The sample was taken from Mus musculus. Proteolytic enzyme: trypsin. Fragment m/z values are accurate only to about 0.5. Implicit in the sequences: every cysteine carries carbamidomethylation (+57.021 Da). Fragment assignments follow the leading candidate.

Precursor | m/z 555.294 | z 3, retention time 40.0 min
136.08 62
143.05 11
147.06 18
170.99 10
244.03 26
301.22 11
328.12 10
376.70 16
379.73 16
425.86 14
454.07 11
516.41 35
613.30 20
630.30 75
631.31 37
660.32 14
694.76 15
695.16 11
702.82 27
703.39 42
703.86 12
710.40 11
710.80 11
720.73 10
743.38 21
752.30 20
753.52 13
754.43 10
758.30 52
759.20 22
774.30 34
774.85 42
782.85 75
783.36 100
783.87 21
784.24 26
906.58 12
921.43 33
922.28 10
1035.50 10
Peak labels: 136.08 is Imm-Y, 147.06 is y1, 379.73 is b6++, 454.07 is y7++, 516.41 is y4, 613.30 is y5-NH3, 630.30 is y5, 631.31 is y5 iso1, 703.39 is y11++, 743.38 is y6, 758.30 is b6, 759.20 is b6 iso1, 783.36 is y12++, 906.58 is y7, 921.43 is b7, 922.28 is b7 iso1, 1035.50 is y8
Rank 1: VCNRVEYLNNRVK
Assignment confidence: high
Modified residues: only the fixed ones
Formula: C70H118N24O21S
Calculated mass: 1662.8624 Da
Explained intensity: 56%
Bonds covered: 8 of 12
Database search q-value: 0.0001
Source protein: Plasminogen (Plg, P20918)
Residues: 730-742
Precursor neutral mass: 1662.860 Da